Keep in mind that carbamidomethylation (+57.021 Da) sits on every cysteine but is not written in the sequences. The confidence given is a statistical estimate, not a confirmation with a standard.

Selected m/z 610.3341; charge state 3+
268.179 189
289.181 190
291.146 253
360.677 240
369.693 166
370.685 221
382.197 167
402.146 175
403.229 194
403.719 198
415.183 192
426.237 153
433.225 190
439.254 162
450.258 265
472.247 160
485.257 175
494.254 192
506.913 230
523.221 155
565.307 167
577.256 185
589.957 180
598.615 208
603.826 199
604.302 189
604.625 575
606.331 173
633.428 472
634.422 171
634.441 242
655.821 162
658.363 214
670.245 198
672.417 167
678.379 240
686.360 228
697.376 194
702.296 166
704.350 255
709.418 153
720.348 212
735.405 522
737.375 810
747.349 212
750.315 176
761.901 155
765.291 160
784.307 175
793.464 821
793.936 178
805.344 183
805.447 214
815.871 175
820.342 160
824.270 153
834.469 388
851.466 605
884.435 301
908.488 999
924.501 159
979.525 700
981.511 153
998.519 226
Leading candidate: LMHLNQLADCLLLFK
Estimated confidence: 0.90
Modified residues: only the fixed ones | Measured neutral mass: 1827.980 Da | Order not shown by the fragments: L1-Q6, L11-K15
Ion assignments: 360.68 (b(6)-17^2+) | 633.43 (y(5)) | 720.35 (b(6)-17) | 737.38 (b(6)) | 793.46 (y(6)) | 908.49 (y(7)) | 979.53 (y(8))

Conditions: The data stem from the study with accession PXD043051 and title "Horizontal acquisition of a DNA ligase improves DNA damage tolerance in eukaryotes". The biological material was derived from Adineta vaga. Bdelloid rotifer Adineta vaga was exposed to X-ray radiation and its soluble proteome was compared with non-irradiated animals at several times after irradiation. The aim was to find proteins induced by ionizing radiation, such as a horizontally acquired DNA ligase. Conditions of this sample: material: whole animal soluble protein extract. The proteins underwent trypsin digestion. Source instrument: timsTOF Pro.